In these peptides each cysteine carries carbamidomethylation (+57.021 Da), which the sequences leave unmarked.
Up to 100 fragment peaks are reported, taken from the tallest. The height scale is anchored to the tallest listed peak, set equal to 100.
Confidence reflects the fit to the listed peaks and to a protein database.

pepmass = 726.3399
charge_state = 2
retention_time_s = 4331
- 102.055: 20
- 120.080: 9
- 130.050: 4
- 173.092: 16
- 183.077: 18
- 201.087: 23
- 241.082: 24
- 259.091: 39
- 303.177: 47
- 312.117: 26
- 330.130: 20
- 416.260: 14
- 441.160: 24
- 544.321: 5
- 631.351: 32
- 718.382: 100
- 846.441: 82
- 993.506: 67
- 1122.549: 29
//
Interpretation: EAEEFQSSQIRQ
Est. probability: 0.99
Modifications: none | Chemical formula: C60H94N18O24 | Precursor error: -2.5 ppm | Matched intensity: 100% | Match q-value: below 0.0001 | Protein: Uncharacterized protein (PP_5495, A0A140FW50) | Residues: 134-145 | Species: Pseudomonas putida | Precursor neutral mass: 1450.665 Da | Order taken from the database: E1-A2, R11-Q12
Annotated peaks:
102.055  a1
120.080  F immonium
130.050  y1-NH3
173.092  a2
183.077  b2-H2O
201.087  b2
241.082  int EE-H2O
259.091  int EE
303.177  y2
312.117  b3-H2O
330.130  b3
416.260  y3
441.160  b4-H2O
544.321  y4
631.351  y5
718.382  y6
846.441  y7
993.506  y8
1122.549  y9

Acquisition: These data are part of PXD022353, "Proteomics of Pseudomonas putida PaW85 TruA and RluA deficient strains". The sample was prepared from Pseudomonas putida KT2440. Conditions of this sample: strain: PaW85 (KT2440 isogenic); material: whole cells; genotype: wild type; medium: M9 glucose + casamino acids; time: mid-log phase. Protease used: trypsin. Measurements were performed with LTQ Orbitrap XL as the instrument.